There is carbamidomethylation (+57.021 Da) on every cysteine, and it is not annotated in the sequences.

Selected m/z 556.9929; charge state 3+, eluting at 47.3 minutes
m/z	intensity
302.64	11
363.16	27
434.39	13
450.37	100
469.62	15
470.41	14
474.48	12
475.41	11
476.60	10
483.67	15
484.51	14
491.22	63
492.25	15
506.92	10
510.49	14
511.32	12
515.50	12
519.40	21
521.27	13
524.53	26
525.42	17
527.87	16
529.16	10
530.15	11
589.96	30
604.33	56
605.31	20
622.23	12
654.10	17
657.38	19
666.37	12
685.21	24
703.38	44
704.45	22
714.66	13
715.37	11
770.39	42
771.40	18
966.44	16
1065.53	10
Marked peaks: y3 +STR 363.16; y4 +Q 491.22; y5 +I 604.33; y5++ 302.64; y6 +V 703.38; y8++ +PV 450.37; y9++ +I 506.92; y13++ 714.66; y14+++ +K 519.40; b7 770.39; b8++ +P 434.39; b9 +V 966.44; b9++ 483.67; b10 +V 1065.53; b11++ +I 589.96; b12++ +Q 654.10; b6 or y12++ 657.38; y4 13C 492.25; y5 13C 605.31; y6 13C 704.45; b7 13C 771.40
Plausible peptides: {"LKNSVDIPVVIQSTR": "99%"}
Elemental formula: C73H129N21O23; Theoretical neutral mass: 1667.9570 Da; Precursor error: -0.1 ppm; Backbone bonds with an ion: 9 of 14; Species: Trypanosoma cruzi; Order taken from the database: N3-D6, S13-R15

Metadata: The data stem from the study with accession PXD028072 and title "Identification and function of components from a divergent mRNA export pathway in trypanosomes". The biological source of the sample is Trypanosoma cruzi Dm28c. The protein sample was treated with trypsin for digestion. What were the spectra measured on? LTQ Orbitrap XL ETD. Fragment tolerance: 0.5 m/z.